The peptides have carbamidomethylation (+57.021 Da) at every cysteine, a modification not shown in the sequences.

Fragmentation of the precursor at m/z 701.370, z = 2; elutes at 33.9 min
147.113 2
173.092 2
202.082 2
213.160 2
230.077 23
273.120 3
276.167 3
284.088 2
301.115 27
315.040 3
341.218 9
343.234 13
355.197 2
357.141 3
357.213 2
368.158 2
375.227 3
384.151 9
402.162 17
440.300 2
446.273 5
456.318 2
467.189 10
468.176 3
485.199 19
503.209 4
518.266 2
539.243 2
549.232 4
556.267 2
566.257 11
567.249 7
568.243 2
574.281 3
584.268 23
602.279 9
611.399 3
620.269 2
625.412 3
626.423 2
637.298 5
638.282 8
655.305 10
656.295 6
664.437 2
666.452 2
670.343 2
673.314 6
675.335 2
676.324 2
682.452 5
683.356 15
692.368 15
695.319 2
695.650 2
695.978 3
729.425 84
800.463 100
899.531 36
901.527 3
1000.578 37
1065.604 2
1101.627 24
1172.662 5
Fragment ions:
ion	m/z
y(2)	276.167
y(4)	446.273
y(7)	729.425
y(8)	800.463
y(9)	899.531
y(10)	1000.578
y(11)	1101.627
y(12)	1172.662
b(2)	230.077
b(3)	301.115
b(4)	402.162
b(5)	503.209
b(6)	602.279
b(7)	673.314
b(3)-NH3	284.088
b(4)-H2O	384.151
b(5)-H2O	485.199
b(6)-H2O	584.268
b(7)-H2O	655.305
b(7)-NH3	656.295
a(2)	202.082
a(3)	273.120
a(6)	574.281
prec-H2O^2	692.368
internal-AT	173.092
internal-VAPS	355.197
internal-SVGI	357.213
Assignment: N(+0.98)NATTVAPSVGITR
Probability correct: 60%
Lower-ranked matches: NN(+0.98)ATTVAPSVGITR - 35%
Same sequence; the site is what is uncertain.
Protein match: Receptor-type tyrosine-protein phosphatase alpha (PTPRA, P18433) | Position in protein: 20-33 | Species: Homo sapiens | Measured neutral mass: 1400.725 Da

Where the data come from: The sample was prepared from Homo sapiens. The data were collected using HCD fragmentation.